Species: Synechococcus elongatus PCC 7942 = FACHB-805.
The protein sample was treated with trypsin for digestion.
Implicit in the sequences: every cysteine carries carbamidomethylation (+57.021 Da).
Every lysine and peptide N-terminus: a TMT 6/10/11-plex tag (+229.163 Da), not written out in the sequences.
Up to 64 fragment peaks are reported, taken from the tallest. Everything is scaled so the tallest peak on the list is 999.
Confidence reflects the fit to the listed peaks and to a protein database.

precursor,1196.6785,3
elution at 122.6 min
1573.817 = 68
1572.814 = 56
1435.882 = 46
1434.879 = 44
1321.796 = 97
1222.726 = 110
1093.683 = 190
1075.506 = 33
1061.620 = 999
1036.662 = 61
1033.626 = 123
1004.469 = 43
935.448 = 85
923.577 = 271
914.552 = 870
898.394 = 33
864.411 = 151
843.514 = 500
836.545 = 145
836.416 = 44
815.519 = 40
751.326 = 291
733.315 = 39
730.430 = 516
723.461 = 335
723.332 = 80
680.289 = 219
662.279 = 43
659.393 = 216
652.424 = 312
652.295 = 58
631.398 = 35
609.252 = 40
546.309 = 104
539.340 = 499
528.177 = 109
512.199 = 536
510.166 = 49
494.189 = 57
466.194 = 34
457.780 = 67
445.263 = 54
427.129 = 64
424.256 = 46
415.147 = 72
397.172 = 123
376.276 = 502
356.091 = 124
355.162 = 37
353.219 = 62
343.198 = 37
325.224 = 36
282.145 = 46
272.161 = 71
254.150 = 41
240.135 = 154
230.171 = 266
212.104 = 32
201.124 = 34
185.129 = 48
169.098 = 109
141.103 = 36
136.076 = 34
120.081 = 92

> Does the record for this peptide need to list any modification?
No, none.

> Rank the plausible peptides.
1. SQTLAIAFPPSDDPAAIASAIVEGISLALYK	high

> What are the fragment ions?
{"120.08": "imm. F", "136.08": "imm. Y", "141.10": "PA-28 internal", "169.10": "PA internal", "185.13": "LA internal", "201.12": "IS internal", "230.17": "cleaved tag", "240.14": "PAA internal", "254.15": "IAS-18 internal", "272.16": "IAS internal", "282.15": "PPS internal", "343.20": "QTL internal", "353.22": "PAAI internal", "355.16": "DPAA internal", "376.28": "y1", "397.17": "PPSD internal", "415.15": "PSDD internal", "424.26": "PAAIA internal", "445.26": "b2", "512.20": "PPSDD internal", "539.34": "y2", "546.31": "b3", "609.25": "PPSDDP internal", "631.40": "a4", "652.42": "y3", "659.39": "b4", "723.46": "y4", "730.43": "b5", "815.52": "a6", "836.55": "y5", "843.51": "b6", "914.55": "b7", "923.58": "y6", "1033.63": "a8", "1036.66": "y7", "1061.62": "b8", "1093.68": "y8", "1222.73": "y9", "1321.80": "y10", "1434.88": "y11", "1435.88": "y11 13C", "1572.81": "b13", "1573.82": "b13 13C"}

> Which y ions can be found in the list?
y1, y2, y3, y4, y5, y6, y7, y8, y9, y10 and y11.

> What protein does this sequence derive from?
Probable cytosol aminopeptidase (pepA, O06865), residues 104 to 134; number of other genes with the same peptide: 1.